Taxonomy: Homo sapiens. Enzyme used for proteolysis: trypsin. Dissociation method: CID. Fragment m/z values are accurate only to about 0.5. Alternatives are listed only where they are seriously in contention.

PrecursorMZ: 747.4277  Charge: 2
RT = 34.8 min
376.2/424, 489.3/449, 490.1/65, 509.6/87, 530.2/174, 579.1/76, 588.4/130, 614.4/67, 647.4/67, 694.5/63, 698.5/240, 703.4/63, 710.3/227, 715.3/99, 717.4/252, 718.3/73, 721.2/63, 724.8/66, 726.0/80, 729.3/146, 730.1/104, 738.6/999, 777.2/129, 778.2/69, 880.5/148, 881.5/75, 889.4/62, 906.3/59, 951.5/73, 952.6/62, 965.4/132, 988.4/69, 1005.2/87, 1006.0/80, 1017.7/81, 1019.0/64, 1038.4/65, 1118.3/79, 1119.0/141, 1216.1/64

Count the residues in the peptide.
11 residues in total.

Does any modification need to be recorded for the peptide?
Yes, the peptide carries a TMT 6/10/11-plex tag on K11.

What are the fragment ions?
y1 +K[TMT6plex] = 376.2; y2 +I = 489.3; y3 +V = 588.4; y4 +E = 717.4; y5 +Y = 880.5; y6 +A = 951.5; b6 = 614.4; b7 +Y = 777.2; b8 +E = 906.3; b8-NH3 = 889.4; b9-NH3 = 988.4; precursor-H2O++ = 738.6; y4 13C = 718.3; b7 13C = 778.2; y5 13C = 881.5

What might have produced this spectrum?
1. QVVESAYEVIK[TMT6plex] | high, 99%